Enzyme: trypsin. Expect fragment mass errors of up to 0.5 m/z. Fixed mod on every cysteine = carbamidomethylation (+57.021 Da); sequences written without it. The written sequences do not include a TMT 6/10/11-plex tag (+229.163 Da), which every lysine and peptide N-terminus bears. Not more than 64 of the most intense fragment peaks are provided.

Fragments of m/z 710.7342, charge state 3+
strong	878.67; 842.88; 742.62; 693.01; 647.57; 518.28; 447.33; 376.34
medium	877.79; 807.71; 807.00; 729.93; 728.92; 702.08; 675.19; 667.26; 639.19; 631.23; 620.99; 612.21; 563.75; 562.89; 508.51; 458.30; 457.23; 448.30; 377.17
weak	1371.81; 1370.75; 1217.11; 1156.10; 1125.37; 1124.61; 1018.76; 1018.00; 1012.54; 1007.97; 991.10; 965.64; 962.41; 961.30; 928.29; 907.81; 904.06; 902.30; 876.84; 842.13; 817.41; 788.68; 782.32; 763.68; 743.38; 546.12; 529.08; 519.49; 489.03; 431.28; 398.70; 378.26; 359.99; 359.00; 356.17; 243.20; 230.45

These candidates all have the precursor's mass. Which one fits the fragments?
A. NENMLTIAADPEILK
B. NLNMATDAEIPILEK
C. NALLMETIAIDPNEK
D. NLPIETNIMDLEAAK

The peptide is NLPIETNIMDLEAAK (D). Matched fragment ions of the b and y series: 2 for A, 3 for B, 3 for C and 9 for D.

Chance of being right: 0.99
Peak labels: 376.34 (y1); 377.17 (y1 13C); 447.33 (y2); 448.30 (y2 13C); 457.23 (b2); 518.28 (y3); 562.89 (b8++); 647.57 (y4); 667.26 (b4); 742.62 (b11++); 788.68 (y12++); 807.00 (b12++); 842.88 (b13++); 877.79 (b14++); 1124.61 (b8); 1370.75 (b10); 1371.81 (b10 13C)